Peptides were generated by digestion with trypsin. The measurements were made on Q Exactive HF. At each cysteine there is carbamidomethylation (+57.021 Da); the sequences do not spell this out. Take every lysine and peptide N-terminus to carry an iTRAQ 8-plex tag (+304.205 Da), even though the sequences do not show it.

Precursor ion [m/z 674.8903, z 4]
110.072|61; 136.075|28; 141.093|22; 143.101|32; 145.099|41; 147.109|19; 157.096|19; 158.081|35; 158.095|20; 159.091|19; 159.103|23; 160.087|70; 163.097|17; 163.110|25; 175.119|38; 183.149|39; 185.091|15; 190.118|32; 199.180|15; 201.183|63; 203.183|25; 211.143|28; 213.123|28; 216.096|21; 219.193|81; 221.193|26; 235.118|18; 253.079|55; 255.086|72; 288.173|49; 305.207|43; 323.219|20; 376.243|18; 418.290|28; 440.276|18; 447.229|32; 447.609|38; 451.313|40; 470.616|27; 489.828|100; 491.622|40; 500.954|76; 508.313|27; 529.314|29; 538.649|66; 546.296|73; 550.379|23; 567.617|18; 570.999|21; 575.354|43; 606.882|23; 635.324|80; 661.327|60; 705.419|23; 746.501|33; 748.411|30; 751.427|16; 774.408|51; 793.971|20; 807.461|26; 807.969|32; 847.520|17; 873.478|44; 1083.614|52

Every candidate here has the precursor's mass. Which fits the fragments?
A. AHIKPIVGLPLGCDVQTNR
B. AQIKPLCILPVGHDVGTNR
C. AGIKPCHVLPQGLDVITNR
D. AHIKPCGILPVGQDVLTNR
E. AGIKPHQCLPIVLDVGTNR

E fits best. Matching the b and y ions to the spectrum gives 2 for A, 5 for B, 3 for C, 2 for D and 15 for E.

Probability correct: 99%
Assignments: 110.072 -> Imm-H, 158.095 -> y1-NH3, 175.119 -> y1, 376.243 -> b1, 447.229 -> y4, 447.609 -> b7 3+, 489.828 -> b4 2+, 500.954 -> b8 3+, 538.649 -> b9 3+, 546.296 -> y5, 570.999 -> b10 3+, 606.882 -> b6 2+, 661.327 -> y6, 774.408 -> y7, 807.461 -> b9 2+, 807.969 -> b9 2+ isotope, 873.478 -> y8, 1083.614 -> y10